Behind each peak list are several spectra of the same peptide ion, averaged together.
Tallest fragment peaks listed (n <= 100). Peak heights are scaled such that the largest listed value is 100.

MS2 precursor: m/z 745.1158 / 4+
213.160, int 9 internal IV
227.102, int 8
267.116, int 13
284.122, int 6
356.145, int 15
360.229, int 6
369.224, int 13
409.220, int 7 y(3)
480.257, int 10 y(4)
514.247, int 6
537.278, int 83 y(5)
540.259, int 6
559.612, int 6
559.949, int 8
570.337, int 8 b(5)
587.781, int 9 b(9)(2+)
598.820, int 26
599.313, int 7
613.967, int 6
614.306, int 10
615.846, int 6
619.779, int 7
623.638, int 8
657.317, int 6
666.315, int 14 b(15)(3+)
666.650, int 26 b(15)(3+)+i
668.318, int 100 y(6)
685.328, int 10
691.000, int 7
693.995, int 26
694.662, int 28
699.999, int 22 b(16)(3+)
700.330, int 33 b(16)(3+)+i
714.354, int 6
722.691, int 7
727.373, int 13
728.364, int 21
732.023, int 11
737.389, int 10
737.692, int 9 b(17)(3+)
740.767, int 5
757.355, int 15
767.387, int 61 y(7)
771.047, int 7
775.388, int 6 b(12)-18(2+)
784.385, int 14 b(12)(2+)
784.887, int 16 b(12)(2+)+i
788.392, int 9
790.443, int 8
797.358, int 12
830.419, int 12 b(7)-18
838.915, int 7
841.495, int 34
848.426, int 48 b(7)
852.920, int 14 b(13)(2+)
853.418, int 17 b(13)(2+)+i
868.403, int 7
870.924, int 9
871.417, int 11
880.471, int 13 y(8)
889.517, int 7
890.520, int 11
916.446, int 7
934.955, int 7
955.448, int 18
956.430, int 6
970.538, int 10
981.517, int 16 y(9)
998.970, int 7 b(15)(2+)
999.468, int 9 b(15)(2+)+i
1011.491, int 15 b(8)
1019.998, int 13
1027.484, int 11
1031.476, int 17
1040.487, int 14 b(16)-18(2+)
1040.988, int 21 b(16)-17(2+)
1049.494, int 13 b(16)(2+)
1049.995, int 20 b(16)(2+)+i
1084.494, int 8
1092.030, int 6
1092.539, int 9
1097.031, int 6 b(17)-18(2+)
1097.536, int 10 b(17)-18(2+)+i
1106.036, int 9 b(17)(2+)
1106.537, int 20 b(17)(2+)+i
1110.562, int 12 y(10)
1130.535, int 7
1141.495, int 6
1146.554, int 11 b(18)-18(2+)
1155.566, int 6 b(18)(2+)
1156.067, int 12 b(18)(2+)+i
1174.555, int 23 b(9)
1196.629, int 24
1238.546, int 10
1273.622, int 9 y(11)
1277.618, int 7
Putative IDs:
  SVRNIYDYYKQHHYETIVMGASFR | 0.99
Mods: none
Formula: C135H197N37O38S
Monoisotopic mass: 2976.4341 Da
Explained intensity: 56%
Cleavages seen: 14 of 23
From protein: Transaldolase A (talA, P0A867)
Position in protein: 204-227
Order not shown by the fragments: S1-I5, Y6-D7, K10-H12, S22-R24

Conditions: Sample: Escherichia coli. Fragmentation type: HCD.